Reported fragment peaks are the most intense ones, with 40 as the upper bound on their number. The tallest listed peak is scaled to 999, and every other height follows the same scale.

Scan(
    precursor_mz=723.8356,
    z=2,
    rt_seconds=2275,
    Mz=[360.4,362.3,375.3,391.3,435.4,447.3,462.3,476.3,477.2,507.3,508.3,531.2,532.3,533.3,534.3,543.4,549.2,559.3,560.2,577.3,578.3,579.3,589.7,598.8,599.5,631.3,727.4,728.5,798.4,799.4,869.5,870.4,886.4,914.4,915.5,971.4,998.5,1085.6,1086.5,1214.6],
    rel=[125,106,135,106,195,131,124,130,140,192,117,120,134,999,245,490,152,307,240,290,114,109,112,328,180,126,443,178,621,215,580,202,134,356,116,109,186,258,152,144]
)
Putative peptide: TMESEAAH[Carbamidomethyl]GTVTR [0.90]
Mods: carbamidomethylation on H8 | Calculated monoisotopic mass: 1445.6569 Da | Matched intensity: 71% | Bond coverage: 9 of 12 | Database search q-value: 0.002 | Residues the ladder does not order: T1-M2, V11-R13
Peak labels:
y(3) +VTR	375.3
y(4) +T	476.3
y(5) +G	533.3
y(6) +H[Carbamidomethyl]	727.4
y(7) +A	798.4
y(8) +A	869.5
y(8)++	435.4
y(9) +E	998.5
y(10) +S	1085.6
y(10)++	543.4
y(11) +E	1214.6
b(3) +TME	362.3
b(8)	914.4
b(9) +G	971.4
y(11)-H2O++	598.8
b(6)-H2O	631.3
a(8)	886.4
y(5) M+1	534.3
y(6) M+1	728.5
y(7) M+1	799.4
y(8) M+1	870.4
b(8) M+1	915.5
y(10) M+1	1086.5

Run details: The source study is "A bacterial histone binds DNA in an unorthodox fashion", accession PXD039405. Recorded for this sample: organism: Bdellovibrio bacteriovorus; material: cells; extract: sucrose gradient top fraction (soluble cytosolic proteins); method: LTQ Orbitrap Velos, CID, 120 min stepped gradient. Enzyme: trypsin. The experiment used CID for fragmentation. Fragments were measured at unit resolution, so match them within 0.5 m/z.